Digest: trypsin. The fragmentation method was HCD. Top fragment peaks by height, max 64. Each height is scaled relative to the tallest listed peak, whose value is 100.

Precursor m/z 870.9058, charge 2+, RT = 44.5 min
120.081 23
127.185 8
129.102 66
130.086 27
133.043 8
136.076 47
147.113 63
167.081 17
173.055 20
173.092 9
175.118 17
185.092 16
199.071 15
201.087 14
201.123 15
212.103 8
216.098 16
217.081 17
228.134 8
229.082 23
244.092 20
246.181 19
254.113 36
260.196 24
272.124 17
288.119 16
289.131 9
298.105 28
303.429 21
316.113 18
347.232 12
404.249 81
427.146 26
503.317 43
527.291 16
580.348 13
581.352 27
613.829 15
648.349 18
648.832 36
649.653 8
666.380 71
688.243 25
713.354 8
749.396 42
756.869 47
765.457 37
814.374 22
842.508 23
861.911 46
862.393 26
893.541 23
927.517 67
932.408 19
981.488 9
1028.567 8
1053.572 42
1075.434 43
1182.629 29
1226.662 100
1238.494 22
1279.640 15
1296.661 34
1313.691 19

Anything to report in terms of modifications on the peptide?
Yes: acetylation on the N-terminus and carbamidomethylation on C7.

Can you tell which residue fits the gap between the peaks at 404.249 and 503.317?
The match is valine (V): gap 99.068, residue mass 99.068.

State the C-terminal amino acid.
Lysine, symbol K.

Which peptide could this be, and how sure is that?
(ac)-ADSENEC(cam)KVYVGSLK [firm, 99%]

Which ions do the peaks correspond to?
y1-H2O at 129.102; y1-NH3 at 130.086; imm. C(cam) at 133.043; imm. Y at 136.076; y1 at 147.113; internal SE-H2O at 199.071; a2 at 201.087; internal SL at 201.123; internal EN-CO at 216.098; internal SE at 217.081; b2 at 229.082; internal EN at 244.092; y2 at 260.196; a3 at 288.119; internal C(cam)K at 289.131; b3-H2O at 298.105; b3 at 316.113; y3 at 347.232; y4 at 404.249; b4-H2O at 427.146; y5 at 503.317; y9²⁺ at 527.291; y11²⁺ at 648.832; y6 at 666.380; b6 at 688.243; y12²⁺ at 713.354; y13²⁺ at 756.869; y14²⁺ at 814.374; precursor-H2O²⁺ at 861.911; precursor-NH3²⁺ at 862.393; y8 at 893.541; y9 at 1053.572; b9 at 1075.434; b10 at 1238.494; y11-NH3 at 1279.640; y11 at 1296.661

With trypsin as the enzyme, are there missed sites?
missed=1; after K8.